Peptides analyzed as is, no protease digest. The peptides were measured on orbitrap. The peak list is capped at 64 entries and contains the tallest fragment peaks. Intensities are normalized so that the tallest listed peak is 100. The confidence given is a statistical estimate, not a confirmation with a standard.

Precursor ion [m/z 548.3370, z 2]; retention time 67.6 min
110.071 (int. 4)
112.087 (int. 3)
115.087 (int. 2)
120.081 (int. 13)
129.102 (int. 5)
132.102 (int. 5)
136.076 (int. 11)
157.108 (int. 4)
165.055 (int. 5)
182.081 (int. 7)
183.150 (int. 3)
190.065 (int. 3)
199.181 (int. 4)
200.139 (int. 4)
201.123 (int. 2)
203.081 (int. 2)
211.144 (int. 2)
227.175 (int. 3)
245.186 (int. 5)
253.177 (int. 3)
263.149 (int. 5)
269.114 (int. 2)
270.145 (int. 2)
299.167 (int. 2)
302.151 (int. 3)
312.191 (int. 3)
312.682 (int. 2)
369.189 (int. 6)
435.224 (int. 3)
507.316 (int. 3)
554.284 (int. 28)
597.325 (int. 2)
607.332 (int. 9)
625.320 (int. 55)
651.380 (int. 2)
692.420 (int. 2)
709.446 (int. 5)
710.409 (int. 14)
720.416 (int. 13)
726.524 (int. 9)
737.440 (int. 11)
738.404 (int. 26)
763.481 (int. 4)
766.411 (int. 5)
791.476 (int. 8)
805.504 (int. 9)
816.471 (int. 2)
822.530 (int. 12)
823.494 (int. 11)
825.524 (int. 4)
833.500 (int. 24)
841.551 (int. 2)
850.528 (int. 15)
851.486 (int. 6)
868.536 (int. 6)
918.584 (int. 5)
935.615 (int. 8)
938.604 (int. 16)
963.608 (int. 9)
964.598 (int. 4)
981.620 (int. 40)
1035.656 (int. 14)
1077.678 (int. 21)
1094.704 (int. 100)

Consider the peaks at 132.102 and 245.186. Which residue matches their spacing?
It works out to 113.084, which fits leucine or isoleucine (L/I) (residue mass 113.084).

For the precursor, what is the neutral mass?
Using (m/z − 1.00728) × 2, the mass is 1094.659 Da.

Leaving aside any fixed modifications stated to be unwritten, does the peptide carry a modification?
No, none.

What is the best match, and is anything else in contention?
RPYHALLLL (secure, 99%)

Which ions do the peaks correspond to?
ion	m/z
b5	625.320
b4	554.284
b6	738.404
a6	710.409
a7	823.494
immonium Y	136.076
b7	851.486
y2	245.186
y1	132.102
immonium H	110.071
immonium R-17	112.087
y2-18	227.175
a5	597.325

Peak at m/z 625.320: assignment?
The peak at m/z 625.320 is b5: the first 5 residues (RPYHA), charge 1+.

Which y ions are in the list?
y1 and y2.